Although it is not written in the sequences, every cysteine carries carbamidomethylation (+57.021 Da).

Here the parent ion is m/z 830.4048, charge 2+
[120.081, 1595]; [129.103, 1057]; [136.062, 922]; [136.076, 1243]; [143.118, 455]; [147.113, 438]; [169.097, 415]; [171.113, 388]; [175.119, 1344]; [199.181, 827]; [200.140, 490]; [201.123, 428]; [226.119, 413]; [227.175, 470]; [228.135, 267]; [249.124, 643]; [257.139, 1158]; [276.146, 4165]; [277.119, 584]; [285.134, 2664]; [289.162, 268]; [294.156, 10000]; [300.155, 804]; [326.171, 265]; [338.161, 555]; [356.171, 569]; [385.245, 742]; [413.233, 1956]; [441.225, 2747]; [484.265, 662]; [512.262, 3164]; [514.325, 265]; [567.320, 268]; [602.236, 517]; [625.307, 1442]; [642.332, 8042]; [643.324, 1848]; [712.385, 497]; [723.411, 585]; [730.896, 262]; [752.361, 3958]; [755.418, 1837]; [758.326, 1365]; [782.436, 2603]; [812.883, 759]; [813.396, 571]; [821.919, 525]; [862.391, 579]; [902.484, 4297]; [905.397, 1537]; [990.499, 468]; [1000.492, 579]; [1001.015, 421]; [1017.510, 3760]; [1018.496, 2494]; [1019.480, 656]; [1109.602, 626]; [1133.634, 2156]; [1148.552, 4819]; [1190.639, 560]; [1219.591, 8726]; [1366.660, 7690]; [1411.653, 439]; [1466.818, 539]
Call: GVHFAMDFLPQQNR
Est. probability: 99%
Formula: C74H110N22O20S | Calculated mass: 1658.7987 Da | Error: -2.2 ppm | Cleavages seen: 10 of 13 | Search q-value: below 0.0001 | Stretches of unproven order: G1-V2, P10-Q12
Marked peaks: 294.156 [b3], 1219.591 [y10], 642.332 [y5], 1366.660 [y11], 1148.552 [y9], 902.484 [y7], 276.146 [b3-H2O], 752.361 [y12 2+], 1017.510 [y8], 512.262 [b5], 441.225 [b4], 285.134 [int HF], 755.418 [y6], 120.081 [immonium F], 905.397 [b8], 625.307 [y5-NH3], 758.326 [b7], 175.119 [y1], 257.139 [int HF-CO], 129.103 [a2], 484.265 [a5], 1000.492 [y8-NH3], 356.171 [int HFA], 226.119 [int PQ], 289.162 [y2]

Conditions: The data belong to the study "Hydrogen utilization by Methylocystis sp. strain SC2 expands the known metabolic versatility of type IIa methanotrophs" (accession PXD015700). Taxon: Methylocystis hydrogenophila. The sample: strain: SC2; material: cells. Protease: trypsin. Instrument used: Q Exactive.